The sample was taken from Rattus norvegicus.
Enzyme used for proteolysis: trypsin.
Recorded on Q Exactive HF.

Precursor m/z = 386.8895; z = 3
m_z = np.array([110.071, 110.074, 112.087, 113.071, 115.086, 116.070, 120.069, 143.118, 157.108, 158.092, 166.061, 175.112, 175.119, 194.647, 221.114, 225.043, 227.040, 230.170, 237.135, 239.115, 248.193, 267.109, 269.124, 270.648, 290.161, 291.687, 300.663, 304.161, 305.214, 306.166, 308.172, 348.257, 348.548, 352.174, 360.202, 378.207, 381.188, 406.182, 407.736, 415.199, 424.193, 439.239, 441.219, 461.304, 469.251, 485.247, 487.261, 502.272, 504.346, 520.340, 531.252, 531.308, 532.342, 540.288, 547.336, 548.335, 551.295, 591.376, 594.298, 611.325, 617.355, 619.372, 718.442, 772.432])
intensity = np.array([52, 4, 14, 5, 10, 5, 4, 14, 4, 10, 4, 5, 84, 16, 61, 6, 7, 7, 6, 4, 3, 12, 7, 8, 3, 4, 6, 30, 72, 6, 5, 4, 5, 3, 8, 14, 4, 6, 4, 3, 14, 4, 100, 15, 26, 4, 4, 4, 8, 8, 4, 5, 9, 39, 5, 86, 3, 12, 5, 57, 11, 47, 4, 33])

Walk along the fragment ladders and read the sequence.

Precursor neutral mass is 1157.647 Da (m/z 386.8895, charge state 3+).

The y ladder begins at 19.018 (water plus a proton) and is read from the C-terminus:
y1 175.119: +156.101 = R
y2 304.161: +129.042 = E
y3 441.219: +137.058 = H
y4 540.288: +99.069 = V
y5 611.325: +71.037 = A
From the final y ion to the full peptide (MH+): 547.33 = a gap that could be D + K(+304.21)

b ions: N-terminus first, starting mass one proton (1.007):
b2 548.335: +547.328 = a gap that could be D + K(+304.21)
b3 619.372: +71.037 = A
b4 718.442: +99.070 = V
The whole peptide (MH+ - H2O) lies 422.20 above the last b ion, matching residues left unassigned

So far the sequence reads [547.328]AVHER, with masses in place of the unread parts.

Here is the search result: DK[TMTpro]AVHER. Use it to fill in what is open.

547.328: DK[TMTpro], 547.329 by calculation
Peptide mass: 1157.648 Da (calculated).

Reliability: near certain
Ion assignments: 110.071 immonium H; 112.087 immonium R-NH3; 157.108 y1-H2O; 158.092 y1-NH3; 175.119 y1; 221.114 y3++; 237.135 int(VH); 239.115 int(HE-CO); 267.109 int(HE); 270.648 y4++; 304.161 y2; 305.214 intact tag; 306.166 y5++; 308.172 int(AVH); 348.548 y6+++; 424.193 y3-NH3; 441.219 y3; 504.346 int(K[TMTpro]A); 520.340 a2; 531.308 b2-NH3; 540.288 y4; 548.335 b2; 591.376 a3; 594.298 y5-NH3; 611.325 y5; 619.372 b3; 718.442 b4